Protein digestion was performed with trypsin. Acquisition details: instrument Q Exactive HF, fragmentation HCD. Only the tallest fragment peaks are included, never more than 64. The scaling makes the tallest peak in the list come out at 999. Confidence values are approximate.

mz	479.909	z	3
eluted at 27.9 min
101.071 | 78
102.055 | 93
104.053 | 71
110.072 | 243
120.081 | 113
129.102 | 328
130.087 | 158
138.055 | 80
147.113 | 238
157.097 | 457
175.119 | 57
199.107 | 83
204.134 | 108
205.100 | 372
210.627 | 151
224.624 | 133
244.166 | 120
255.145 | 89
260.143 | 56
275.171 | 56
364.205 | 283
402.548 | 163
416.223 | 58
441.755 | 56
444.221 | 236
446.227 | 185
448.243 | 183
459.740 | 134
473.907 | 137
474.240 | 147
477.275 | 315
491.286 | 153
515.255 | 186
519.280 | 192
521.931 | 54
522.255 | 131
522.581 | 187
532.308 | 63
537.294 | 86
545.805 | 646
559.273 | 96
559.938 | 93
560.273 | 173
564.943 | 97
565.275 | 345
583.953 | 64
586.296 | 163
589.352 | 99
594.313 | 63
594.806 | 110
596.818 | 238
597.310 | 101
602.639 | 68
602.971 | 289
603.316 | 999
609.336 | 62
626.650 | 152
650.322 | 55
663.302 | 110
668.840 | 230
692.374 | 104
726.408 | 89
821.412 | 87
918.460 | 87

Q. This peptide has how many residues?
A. A total of 12 residues.

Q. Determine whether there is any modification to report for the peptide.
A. No reportable modification.

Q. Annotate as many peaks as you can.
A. 175.12: y1; 589.35: y5; 726.41: y6; 441.76: y7^2; 477.28: y8^2; 545.81: y9^2; 364.21: y9^3; 603.32: y10^2; 402.55: y10^3; 668.84: y11^2; 446.23: y11^3; 255.15: y2-NH3; 537.29: y9-NH3^2; 594.31: y10-H2O^2; 594.81: y10-NH3^2; 205.10: a2; 473.91: prec-H2O^3; 474.24: prec-NH3^3; 104.05: imm. M; 110.07: imm. H; 120.08: imm. F

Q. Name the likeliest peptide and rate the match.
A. TMDHARHGFLPR
Probability correct: 99%